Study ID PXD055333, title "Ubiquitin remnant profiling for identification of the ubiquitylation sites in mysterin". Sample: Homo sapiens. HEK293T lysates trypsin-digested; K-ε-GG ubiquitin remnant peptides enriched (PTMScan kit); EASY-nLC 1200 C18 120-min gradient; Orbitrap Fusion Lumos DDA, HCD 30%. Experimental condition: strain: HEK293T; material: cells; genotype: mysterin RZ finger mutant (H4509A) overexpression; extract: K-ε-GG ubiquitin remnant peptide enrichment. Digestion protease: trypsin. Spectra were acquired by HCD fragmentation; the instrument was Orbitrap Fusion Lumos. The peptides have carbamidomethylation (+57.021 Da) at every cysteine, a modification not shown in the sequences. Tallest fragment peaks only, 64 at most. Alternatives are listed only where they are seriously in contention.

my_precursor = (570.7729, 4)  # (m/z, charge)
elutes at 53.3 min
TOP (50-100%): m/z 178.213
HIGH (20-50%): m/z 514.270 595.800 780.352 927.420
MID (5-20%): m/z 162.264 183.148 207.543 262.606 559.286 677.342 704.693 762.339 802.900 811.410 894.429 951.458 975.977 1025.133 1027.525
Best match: EIHDGLDFYYSSK[+114.0429]QHAQK [55%]
Fragment matches: y8++ at 514.27, y9++ at 595.80, y10++ at 677.34, b7-H2O at 762.34, b7 at 780.35, b8 at 927.42, y8 at 1027.53